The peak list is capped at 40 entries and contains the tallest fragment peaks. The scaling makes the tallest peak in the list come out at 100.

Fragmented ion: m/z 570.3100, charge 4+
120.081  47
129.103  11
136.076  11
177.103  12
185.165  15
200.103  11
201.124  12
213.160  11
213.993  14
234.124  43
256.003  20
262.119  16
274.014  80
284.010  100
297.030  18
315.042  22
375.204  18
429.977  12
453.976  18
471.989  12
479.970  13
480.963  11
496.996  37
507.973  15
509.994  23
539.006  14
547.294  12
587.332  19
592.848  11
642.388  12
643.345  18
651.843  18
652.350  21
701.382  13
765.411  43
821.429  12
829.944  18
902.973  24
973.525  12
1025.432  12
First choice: NFLVFQGAVESIAMKNPKER
How sure: 0.90
Mods: none
Formula: C102H164N28O29S
Calculated monoisotopic mass: 2277.1940 Da
Precursor error: +7.4 ppm
Bonds covered: 9 of 19
Source protein: Structural maintenance of chromosomes protein 1A (SMC1A, Q14683)
Neutral mass: 2277.211 Da
Matched peaks: 120.081 (F immonium), 234.124 (a2), 262.119 (b2), 375.204 (b3), 587.332 (y10(2+)), 643.345 (y5), 651.843 (y11(2+)), 652.350 (y11(2+) isotope), 701.382 (y12(2+)), 765.411 (y14(2+)), 902.973 (y16(2+)), 973.525 (y8)

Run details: The material is from Homo sapiens. Proteolytic enzyme: trypsin. Peptide fragmentation: HCD.